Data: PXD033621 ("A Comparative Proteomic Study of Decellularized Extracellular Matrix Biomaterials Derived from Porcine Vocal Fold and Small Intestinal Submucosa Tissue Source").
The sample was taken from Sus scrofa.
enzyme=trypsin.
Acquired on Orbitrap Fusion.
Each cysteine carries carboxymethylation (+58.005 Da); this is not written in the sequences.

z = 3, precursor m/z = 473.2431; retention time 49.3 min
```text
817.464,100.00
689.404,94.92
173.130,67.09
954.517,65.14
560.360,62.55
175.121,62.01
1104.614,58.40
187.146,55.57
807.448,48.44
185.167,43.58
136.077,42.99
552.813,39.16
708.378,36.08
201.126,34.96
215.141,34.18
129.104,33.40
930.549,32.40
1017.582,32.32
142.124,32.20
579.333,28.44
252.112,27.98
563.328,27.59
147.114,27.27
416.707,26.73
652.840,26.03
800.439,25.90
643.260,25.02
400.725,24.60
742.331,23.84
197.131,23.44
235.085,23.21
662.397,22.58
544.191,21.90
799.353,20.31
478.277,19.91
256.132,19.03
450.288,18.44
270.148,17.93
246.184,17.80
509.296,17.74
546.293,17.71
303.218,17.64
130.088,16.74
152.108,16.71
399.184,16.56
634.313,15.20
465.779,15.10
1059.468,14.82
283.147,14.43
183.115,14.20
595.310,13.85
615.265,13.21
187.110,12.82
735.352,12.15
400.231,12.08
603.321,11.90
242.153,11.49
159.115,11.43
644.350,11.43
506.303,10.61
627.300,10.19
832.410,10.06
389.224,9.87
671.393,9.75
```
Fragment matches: y1 = 147.114 | y2 = 246.184 | y4 = 506.303 | y5 = 563.328 | y6 = 662.397 | y9^2 = 478.277 | y11^2 = 595.310 | y1-18 = 129.104 | y1-17 = 130.088 | y5-17 = 546.293 | b12-18^2 = 627.300 | a2 = 201.126 | imm Y = 136.077
Suggested sequence: IDAM[Dioxidation]HGVVGPYVK 0.40